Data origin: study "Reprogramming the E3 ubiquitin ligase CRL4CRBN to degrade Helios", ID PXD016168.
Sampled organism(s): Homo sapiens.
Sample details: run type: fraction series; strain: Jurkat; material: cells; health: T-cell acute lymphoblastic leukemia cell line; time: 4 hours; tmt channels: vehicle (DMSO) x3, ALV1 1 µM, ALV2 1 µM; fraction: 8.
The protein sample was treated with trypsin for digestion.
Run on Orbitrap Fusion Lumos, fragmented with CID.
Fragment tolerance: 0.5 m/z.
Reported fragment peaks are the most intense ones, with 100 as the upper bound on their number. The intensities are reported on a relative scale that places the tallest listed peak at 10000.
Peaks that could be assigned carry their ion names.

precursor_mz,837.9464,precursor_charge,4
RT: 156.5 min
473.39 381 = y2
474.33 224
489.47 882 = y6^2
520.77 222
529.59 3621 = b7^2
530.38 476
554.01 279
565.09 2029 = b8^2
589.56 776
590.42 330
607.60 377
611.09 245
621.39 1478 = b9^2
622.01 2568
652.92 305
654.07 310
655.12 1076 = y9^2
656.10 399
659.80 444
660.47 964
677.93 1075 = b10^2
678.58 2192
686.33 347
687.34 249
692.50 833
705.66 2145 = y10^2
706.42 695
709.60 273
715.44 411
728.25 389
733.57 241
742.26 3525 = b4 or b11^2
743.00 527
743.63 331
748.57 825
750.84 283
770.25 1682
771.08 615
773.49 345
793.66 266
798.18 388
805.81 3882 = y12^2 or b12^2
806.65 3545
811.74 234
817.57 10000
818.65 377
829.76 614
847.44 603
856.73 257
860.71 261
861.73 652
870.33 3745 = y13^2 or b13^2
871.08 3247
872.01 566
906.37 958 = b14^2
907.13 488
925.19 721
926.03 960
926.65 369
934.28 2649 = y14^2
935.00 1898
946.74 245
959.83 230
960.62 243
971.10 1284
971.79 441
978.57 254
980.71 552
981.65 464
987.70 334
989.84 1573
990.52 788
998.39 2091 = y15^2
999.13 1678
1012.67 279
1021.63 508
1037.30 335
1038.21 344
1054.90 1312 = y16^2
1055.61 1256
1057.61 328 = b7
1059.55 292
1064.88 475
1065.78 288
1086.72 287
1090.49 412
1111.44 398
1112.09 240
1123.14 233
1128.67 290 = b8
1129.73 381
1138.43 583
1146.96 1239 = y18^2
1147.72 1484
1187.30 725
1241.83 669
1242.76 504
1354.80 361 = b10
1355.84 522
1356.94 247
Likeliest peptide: [+229.1629]-RVEQLSDALLQQEAETMAEQGYRPK[+229.1629] (very strong)
Mods: a TMT 6/10/11-plex tag on the N-terminus and a TMT 6/10/11-plex tag on K25
Chemical formula: C138[13C]8H240N38[15N]2O47S
Monoisotopic mass: 3347.7549 Da
Bonds covered: 10 of 24
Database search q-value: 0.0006
From protein: Trichoplein keratin filament-binding protein (TCHP, Q9BT92)
Residues: 464-488
Taxon: Homo sapiens
Stretches of unproven order: R1-D7, Q12-A14, M17-E19, Q20-R23, P24-K25